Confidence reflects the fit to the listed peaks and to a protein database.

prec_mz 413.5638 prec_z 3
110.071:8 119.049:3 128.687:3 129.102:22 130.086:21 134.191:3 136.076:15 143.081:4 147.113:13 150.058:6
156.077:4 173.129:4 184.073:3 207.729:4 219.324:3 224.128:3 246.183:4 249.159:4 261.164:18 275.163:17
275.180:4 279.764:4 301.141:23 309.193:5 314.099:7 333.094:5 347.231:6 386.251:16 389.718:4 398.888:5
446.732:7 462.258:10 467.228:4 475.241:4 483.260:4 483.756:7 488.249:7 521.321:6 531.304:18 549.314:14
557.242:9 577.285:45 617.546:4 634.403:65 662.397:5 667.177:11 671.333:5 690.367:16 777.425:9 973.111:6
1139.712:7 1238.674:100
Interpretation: RTKYIDDTVK, 0.99
PTMs: none; Elemental formula: C54H91N15O18; Calculated monoisotopic mass: 1237.6667 Da; Precursor mass error: +2.4 ppm; Intensity explained: 68%; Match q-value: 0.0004; Species: Homo sapiens; Stretches of unproven order: R1-K3
Ions assigned:
ion	m/z
y1-H2O	129.10
y1-NH3	130.09
Imm-Y	136.08
y1	147.11
y2	246.18
b4++	275.16
y3	347.23
b3	386.25
b7++	446.73
y4	462.26
b8-H2O++	488.25
a4	521.32
b4-H2O	531.30
b4	549.31
y5	577.29
a5	634.40
b5	662.40
y6	690.37
b6	777.43
precursor	1238.67

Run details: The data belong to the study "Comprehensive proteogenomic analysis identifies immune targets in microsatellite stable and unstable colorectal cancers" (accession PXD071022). Sample origin: Homo sapiens. Experimental condition: material: primary tumor tissue (colon); clinical group: colorectal adenocarcinoma; extract: HLA class I peptides (W6/32 immunoprecipitation). These are peptides measured without any protease digest. Run on Orbitrap Ascend.